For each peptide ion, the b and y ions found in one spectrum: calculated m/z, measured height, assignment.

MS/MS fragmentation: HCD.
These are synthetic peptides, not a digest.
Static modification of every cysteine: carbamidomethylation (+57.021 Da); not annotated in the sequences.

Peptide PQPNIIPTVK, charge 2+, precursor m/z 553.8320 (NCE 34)
  147.113[22.38] <y1>
  226.119[24.44] <b2>
  323.171[36.23] <b3>
  437.214[73.00] <b4>
  550.298[100.00] <b5>
  760.435[65.77] <b7>

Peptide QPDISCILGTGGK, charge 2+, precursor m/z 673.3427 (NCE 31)
  147.113[29.79] <y1>
  204.134[7.11] <y2>
  226.119[25.71] <b2>
  261.156[29.76] <y3>
  362.203[8.07] <y4>
  419.225[100.00] <y5>
  454.230[34.38] <b4>
  532.309[26.95] <y6>
  541.262[1.57] <b5>
  645.393[7.08] <y7>
  805.424[18.58] <y8>
  814.376[1.73] <b7>
  892.456[46.78] <y9>
  1005.540[8.76] <y10>
  1120.567[13.02] <y11>

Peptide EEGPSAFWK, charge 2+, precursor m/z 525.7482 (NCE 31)
  147.113[100.00] <y1>
  259.092[26.15] <b2>
  276.152[4.41] <y4++>
  316.114[4.67] <b3>
  333.192[71.04] <y2>
  368.195[32.96] <y6++>
  396.706[5.09] <y7++>
  461.227[2.56] <y8++>
  480.261[59.77] <y3>
  551.298[57.86] <y4>
  638.330[71.44] <y5>
  735.382[38.57] <y6>
  792.404[79.00] <y7>
  921.446[8.04] <y8>

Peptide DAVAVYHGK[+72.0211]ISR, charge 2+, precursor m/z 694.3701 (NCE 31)
  175.119[71.04] <y1>
  187.071[54.44] <b2>
  286.140[100.00] <b3>
  357.177[64.65] <b4>
  375.235[12.90] <y3>
  385.219[26.51] <y6++>
  407.198[3.63] <b8++>
  456.245[14.88] <b5>
  466.751[16.25] <y7++>
  516.285[1.16] <y8++>
  551.804[33.47] <y9++>
  575.351[6.63] <y4>
  601.338[6.88] <y10++>
  607.314[2.94] <b11++>
  619.309[4.61] <b6>
  632.373[53.81] <y5>
  756.367[4.59] <b7>
  769.432[51.71] <y6>
  932.495[84.67] <y7>
  1013.505[10.59] <b9>
  1031.563[19.65] <y8>
  1102.600[28.00] <y9>
  1126.589[1.13] <b10>
  1201.669[0.62] <y10>
  1213.621[0.42] <b11>

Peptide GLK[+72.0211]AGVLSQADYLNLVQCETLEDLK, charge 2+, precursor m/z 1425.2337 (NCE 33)
  147.113[47.85] <y1>
  260.197[70.17] <y2>
  371.229[100.00] <b3>
  375.224[39.33] <y3>
  442.266[38.04] <b4>
  499.287[25.00] <b5>
  598.356[52.88] <b6>
  718.398[30.30] <y6>

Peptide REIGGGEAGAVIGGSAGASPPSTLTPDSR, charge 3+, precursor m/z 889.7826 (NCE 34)
  175.119[24.17] <y1>
  262.151[51.95] <y2>
  414.204[11.79] <b9++>
  449.723[12.73] <b10++>
  456.257[4.89] <b4>
  474.231[25.02] <y4>
  499.257[15.88] <b11++>
  535.777[53.91] <y10++>
  555.799[4.59] <b12++>
  575.278[16.37] <y5>
  688.362[5.80] <y6>
  699.342[9.49] <b7>
  770.379[9.70] <b8>
  827.401[14.40] <b9>
  876.442[11.37] <y8>
  898.438[42.31] <b10>
  973.495[32.23] <y9>
  997.506[60.84] <b11>
  1070.548[100.00] <y10>
  1110.590[28.56] <b12>
  1157.580[36.08] <y11>
  1167.612[10.33] <b13>
  1224.633[14.64] <b14>
  1228.617[11.36] <y12>
  1285.638[40.01] <y13>
  1311.665[7.76] <b15>
  1356.675[11.44] <y14>
  1382.702[5.72] <b16>
  1439.724[6.42] <b17>
  1597.793[22.96] <b19>

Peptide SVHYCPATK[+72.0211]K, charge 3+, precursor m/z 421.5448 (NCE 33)
  147.113[64.50] <y1>
  187.108[10.75] <b2>
  308.687[16.71] <y5++>
  324.167[100.00] <b3>
  347.229[81.88] <y2>
  448.277[99.32] <y3>
  458.703[15.80] <b8++>
  487.230[31.69] <b4>
  519.314[43.65] <y4>
  616.366[26.00] <y5>
  776.397[11.85] <y6>